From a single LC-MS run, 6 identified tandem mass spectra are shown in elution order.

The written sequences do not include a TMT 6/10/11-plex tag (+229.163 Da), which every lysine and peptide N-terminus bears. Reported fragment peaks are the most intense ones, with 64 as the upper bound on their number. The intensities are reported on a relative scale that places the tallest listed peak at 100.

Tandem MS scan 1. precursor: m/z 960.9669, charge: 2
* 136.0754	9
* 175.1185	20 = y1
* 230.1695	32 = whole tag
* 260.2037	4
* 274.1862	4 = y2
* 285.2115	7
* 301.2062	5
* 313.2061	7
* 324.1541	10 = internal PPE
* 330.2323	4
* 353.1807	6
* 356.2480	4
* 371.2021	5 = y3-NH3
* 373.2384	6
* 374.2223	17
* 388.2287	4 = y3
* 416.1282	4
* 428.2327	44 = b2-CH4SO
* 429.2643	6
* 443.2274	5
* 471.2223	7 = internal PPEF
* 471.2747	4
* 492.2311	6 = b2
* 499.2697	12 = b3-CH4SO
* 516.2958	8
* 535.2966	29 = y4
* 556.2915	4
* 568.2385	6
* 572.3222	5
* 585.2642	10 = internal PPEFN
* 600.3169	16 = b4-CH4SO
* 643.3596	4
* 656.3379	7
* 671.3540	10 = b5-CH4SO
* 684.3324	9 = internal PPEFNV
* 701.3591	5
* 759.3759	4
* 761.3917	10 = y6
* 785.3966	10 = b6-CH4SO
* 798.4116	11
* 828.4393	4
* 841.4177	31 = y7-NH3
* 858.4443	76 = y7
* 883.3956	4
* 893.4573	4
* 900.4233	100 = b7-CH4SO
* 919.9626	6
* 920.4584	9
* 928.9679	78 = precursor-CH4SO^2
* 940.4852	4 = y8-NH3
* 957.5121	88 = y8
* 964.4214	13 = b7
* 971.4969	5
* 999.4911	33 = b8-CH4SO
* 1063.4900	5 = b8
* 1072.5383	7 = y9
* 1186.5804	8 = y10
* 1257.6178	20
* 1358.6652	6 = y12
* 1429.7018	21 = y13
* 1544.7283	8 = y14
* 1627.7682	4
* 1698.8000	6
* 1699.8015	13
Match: M(+15.99)DATANDVPPEFNVR, 99%
Modifications: oxidation on M1
Error: -3.0 ppm
Backbone bonds with an ion: 12 of 14
Residues whose order the peaks leave open: T4-A5, P10-E11

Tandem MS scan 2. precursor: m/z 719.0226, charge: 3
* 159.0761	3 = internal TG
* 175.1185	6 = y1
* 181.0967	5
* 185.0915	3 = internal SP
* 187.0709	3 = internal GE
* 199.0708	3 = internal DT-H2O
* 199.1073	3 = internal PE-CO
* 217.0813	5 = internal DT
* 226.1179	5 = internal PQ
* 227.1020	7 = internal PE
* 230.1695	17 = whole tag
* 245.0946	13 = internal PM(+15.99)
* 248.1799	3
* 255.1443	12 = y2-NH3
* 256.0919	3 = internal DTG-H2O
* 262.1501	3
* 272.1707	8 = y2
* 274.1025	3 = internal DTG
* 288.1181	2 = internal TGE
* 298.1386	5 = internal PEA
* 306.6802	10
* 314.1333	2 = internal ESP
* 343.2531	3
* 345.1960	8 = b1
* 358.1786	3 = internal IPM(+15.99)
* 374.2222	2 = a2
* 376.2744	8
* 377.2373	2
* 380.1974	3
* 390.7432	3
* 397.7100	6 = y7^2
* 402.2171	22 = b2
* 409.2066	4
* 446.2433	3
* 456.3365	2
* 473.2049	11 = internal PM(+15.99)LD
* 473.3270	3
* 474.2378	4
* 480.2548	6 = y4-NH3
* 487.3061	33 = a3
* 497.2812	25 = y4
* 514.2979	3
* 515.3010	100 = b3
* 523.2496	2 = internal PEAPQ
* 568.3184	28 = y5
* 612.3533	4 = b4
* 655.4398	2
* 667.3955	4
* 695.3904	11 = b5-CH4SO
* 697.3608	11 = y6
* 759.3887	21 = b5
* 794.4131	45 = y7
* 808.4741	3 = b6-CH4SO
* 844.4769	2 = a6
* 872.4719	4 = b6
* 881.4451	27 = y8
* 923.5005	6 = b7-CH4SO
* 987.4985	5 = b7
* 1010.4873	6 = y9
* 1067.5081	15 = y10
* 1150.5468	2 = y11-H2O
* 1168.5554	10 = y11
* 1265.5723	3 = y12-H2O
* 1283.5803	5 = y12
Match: DGIPM(+15.99)LDTGESPEAPQPR, 99%
Modifications: oxidation on M5
Error: -0.3 ppm
Backbone bonds with an ion: 16 of 17
Residues whose order the peaks leave open: P15-Q16

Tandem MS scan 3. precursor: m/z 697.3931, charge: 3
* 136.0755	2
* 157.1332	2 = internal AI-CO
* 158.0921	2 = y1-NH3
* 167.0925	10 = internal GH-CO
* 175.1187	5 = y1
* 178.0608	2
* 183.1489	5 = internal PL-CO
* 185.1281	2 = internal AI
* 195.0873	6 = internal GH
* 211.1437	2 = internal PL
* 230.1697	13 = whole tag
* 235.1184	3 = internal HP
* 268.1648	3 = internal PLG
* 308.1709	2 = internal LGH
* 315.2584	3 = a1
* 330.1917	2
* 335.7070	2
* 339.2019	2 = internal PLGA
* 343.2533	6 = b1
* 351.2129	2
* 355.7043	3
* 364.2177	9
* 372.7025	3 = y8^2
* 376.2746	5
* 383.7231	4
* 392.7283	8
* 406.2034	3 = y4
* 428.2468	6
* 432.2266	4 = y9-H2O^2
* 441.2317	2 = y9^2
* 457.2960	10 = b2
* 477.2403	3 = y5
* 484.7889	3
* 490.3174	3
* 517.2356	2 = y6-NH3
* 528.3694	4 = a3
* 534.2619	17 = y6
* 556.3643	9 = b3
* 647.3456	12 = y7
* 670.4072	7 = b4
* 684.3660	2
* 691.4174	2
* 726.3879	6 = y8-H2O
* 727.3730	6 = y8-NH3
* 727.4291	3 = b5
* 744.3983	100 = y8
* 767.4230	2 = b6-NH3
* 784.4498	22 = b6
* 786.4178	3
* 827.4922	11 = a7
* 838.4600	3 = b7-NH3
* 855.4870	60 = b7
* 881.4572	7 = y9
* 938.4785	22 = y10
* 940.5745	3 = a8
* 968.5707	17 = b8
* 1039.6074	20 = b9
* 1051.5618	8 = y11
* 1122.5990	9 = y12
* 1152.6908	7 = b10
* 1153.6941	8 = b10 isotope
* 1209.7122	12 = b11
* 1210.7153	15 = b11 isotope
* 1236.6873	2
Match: LNVNGGAIALGHPLGASGSR, 99%
Modifications: only the fixed ones
Error: -1.0 ppm
Backbone bonds with an ion: 17 of 19
Residues whose order the peaks leave open: S17-S19

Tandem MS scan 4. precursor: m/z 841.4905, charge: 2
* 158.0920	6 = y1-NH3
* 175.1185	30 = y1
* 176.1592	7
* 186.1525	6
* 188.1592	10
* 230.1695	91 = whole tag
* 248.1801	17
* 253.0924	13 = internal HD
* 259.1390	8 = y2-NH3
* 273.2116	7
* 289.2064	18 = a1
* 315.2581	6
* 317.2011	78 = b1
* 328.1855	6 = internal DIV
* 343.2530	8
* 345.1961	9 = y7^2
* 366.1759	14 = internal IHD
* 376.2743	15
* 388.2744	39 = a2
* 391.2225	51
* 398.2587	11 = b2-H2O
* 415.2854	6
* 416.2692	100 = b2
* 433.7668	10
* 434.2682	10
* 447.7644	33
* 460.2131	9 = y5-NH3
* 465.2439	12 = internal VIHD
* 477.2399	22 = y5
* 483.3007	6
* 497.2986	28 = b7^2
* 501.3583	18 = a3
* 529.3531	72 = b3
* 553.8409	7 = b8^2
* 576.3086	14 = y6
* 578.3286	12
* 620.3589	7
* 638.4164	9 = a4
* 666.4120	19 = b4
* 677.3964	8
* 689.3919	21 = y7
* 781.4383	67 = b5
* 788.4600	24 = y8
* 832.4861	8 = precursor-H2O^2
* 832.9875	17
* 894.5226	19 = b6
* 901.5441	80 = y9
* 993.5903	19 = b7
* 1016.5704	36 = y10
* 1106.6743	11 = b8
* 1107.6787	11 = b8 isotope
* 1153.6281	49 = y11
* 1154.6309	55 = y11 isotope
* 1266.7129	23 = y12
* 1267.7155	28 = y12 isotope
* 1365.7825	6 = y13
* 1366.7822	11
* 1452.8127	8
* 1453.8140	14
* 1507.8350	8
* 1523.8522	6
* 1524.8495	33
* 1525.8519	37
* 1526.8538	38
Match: SVIHDIVLVGGSTR, 99%
Modifications: only the fixed ones
Error: -3.6 ppm
Backbone bonds with an ion: 10 of 13
Residues whose order the peaks leave open: G10-T13

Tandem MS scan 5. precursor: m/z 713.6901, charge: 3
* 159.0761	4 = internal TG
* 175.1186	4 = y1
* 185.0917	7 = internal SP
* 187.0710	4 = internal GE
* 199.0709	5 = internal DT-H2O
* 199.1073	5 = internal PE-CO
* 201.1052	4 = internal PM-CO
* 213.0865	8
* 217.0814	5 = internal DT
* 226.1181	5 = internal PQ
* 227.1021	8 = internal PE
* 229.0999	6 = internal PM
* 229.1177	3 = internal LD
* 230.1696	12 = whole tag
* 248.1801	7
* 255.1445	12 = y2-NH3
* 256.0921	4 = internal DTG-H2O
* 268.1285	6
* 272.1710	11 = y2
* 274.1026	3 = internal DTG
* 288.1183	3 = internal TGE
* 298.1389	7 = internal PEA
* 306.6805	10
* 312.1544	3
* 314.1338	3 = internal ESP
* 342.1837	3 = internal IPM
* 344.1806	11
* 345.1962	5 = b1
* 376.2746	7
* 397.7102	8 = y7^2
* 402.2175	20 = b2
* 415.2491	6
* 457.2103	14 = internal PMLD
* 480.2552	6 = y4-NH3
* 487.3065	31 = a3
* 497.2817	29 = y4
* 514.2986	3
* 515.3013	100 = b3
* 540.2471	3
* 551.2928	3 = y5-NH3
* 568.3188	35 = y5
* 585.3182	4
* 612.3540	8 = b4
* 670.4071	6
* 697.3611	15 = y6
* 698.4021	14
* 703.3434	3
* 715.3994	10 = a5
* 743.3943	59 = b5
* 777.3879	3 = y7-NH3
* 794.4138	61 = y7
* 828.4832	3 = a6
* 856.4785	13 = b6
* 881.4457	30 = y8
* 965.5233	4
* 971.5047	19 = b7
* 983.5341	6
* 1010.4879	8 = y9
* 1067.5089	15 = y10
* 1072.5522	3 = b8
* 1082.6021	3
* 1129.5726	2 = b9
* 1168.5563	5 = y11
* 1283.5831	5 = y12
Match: DGIPMLDTGESPEAPQPR, 99%
Modifications: only the fixed ones
Error: -1.5 ppm
Backbone bonds with an ion: 16 of 17
Residues whose order the peaks leave open: P15-Q16

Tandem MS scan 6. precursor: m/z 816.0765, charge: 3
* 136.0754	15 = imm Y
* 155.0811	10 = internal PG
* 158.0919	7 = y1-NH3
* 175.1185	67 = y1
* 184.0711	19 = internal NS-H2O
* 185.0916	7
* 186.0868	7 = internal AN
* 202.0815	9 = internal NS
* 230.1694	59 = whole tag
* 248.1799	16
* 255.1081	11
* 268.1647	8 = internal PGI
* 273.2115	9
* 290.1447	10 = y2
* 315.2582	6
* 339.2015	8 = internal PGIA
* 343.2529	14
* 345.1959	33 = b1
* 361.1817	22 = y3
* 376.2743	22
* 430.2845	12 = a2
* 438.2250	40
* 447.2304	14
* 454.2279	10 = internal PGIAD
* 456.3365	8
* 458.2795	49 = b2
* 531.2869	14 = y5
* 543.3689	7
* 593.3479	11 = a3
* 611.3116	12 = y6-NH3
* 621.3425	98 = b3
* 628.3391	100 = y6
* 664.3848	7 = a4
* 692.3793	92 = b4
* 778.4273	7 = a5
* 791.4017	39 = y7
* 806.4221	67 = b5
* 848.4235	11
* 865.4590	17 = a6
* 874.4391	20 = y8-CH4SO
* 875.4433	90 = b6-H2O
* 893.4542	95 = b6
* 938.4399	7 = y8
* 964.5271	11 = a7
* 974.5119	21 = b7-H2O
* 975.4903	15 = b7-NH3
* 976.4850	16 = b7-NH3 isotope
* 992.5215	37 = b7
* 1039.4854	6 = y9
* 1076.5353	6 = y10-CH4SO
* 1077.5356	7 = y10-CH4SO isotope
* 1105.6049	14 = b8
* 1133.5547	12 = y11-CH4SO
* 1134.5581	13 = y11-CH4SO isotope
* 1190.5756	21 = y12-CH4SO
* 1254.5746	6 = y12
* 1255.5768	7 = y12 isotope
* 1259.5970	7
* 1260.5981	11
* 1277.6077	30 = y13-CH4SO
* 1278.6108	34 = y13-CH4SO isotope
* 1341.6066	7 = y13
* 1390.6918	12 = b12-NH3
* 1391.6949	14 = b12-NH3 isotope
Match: DLYANSVLSGGTTM(+15.99)YPGIADR, 99%
Modifications: oxidation on M14
Error: +1.1 ppm
Backbone bonds with an ion: 17 of 20
Residues whose order the peaks leave open: G10-T12, G17-I18

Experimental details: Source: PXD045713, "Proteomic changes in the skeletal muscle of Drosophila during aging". The sample derives from Drosophila melanogaster. Digestion was done with trypsin. Tandem mass spectra were obtained on Orbitrap Fusion by means of HCD fragmentation.